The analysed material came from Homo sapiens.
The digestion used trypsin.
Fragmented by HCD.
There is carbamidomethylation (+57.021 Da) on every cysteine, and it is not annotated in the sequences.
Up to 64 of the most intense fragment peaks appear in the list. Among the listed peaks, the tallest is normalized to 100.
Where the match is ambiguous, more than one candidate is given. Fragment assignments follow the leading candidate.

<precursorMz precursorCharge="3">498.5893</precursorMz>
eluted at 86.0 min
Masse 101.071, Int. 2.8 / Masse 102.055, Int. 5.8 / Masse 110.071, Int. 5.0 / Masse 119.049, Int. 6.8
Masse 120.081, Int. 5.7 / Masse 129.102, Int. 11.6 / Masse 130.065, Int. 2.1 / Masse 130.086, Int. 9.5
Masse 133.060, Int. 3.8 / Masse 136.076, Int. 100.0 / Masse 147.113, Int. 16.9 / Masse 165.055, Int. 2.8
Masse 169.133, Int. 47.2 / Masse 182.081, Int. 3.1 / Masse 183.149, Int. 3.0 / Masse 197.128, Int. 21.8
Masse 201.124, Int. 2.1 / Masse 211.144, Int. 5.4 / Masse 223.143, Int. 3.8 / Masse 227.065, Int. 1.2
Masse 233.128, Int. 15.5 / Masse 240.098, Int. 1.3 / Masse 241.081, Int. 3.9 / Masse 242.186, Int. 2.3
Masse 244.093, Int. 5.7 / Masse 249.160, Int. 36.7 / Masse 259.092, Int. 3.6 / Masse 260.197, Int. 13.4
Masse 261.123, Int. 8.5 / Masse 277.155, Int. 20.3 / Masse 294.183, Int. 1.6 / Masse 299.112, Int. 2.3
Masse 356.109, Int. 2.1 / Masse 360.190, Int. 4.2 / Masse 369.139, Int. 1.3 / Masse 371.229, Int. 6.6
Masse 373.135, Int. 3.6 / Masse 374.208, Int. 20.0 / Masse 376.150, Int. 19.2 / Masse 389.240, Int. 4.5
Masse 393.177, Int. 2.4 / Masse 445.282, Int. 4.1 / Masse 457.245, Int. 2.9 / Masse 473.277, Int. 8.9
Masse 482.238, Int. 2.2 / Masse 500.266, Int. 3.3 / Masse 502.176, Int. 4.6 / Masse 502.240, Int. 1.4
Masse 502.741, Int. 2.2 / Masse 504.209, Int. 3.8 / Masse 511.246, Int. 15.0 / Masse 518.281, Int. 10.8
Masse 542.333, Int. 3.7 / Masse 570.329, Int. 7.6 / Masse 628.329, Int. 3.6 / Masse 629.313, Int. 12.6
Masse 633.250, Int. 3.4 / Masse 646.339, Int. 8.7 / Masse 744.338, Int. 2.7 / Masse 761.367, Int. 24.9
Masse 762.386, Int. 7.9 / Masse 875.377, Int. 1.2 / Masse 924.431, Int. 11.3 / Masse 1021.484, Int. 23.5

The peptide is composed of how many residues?
12 amino acid residues.

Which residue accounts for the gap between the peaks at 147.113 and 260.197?
The distance between the peaks is 113.084, which fits the residue mass of leucine or isoleucine (L/I), 113.084.

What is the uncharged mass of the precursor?
Using (m/z − 1.00728) × 3, the mass is 1492.746 Da.

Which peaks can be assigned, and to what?
y1 +K at 147.113, y2 +L at 260.197, y3 +E at 389.240, y4 +E at 518.281, y5 +Q at 646.339, y6 +D at 761.367, y7 +Y at 924.431, y8 +P at 1021.484, y8(2+) at 511.246, b2 +IY at 277.155, b3 +P at 374.208, b4 +V at 473.277, b5 +P at 570.329, y1-H2O at 129.102, y1-NH3 at 130.086, y2-H2O at 242.186, y3-H2O at 371.229, y4-H2O at 500.266, y5-H2O at 628.329, y5-NH3 at 629.313, y6-NH3 at 744.338, y8-H2O(2+) at 502.240, a2 at 249.160, a4 at 445.282, a5 at 542.333, internal PV-CO at 169.133, internal PV at 197.128, internal YP-CO at 233.128, internal EE-H2O at 241.081, internal DQ at 244.093, internal EE at 259.092, internal YP at 261.123, internal PVP at 294.183, internal YPV at 360.190, internal DQE at 373.135, internal PYD at 376.150, internal YPVP at 457.245, internal DQEE at 502.176, internal PYDQ at 504.209, internal PYDQE at 633.250, immonium Q at 101.071, immonium E at 102.055, immonium Y at 136.076

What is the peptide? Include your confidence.
- IYPVPYDQEELK (0.99)

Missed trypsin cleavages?
None present.